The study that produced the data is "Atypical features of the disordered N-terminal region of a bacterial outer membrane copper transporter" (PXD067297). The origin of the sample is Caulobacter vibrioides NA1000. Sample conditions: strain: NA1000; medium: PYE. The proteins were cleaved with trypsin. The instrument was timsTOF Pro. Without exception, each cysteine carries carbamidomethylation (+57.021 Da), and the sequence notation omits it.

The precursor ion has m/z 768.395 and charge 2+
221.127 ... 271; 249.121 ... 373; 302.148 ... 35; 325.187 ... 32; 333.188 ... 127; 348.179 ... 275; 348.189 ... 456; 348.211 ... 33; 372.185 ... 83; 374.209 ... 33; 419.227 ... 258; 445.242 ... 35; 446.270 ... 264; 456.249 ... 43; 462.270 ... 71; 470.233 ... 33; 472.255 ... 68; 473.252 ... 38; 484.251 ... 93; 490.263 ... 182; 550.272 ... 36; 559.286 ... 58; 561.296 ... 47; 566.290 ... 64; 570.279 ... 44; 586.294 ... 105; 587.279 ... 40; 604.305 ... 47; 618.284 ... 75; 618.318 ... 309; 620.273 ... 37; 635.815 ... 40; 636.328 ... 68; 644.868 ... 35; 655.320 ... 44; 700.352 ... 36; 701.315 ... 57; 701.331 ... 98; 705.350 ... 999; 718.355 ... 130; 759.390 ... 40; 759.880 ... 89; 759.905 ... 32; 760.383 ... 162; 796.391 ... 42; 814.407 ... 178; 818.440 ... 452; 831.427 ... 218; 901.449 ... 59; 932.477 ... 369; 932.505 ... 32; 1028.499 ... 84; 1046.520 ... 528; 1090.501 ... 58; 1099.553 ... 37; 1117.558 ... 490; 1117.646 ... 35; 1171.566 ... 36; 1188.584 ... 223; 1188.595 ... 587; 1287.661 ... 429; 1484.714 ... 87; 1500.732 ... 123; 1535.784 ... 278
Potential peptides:
#1 TFVAANNLSGDIGTR (almost certain)
PTMs: none
Calculated monoisotopic mass: 1534.7740 Da
Matched intensity: 83%
Bond coverage: 11 of 14
Source protein: UDP-N-acetylglucosamine 4,6-dehydratase (CCNA_00233, A0A0H3C4S3)
Location: 161-175
Neutral mass: 1534.775 Da
Order not fixed by the main ion series: T1-F2, G13-R15
Marked peaks: 221.127 a2, 249.121 b2, 333.188 y3, 348.189 b3, 372.185 int NLSG, 419.227 b4, 446.270 y4, 462.270 a5, 472.255 b5-H2O, 490.263 b5, 550.272 y11-H2O++, 559.286 y11++, 561.296 y5, 586.294 b6-H2O, 587.279 b6-NH3, 604.305 b6, 618.318 y6, 635.815 y13-NH3++, 701.331 b7-NH3, 705.350 y7, 718.355 b7, 759.390 precursor-H2O++, 759.880 precursor-NH3++, 760.383 precursor-NH3++ isotope, 814.407 b8-NH3, 818.440 y8, 831.427 b8, 901.449 b9-NH3, 932.477 y9, 1028.499 y10-H2O, 1046.520 y10, 1090.501 b11, 1099.553 y11-H2O, 1117.558 y11, 1171.566 y12-NH3, 1188.595 y12, 1287.661 y13, 1535.784 precursor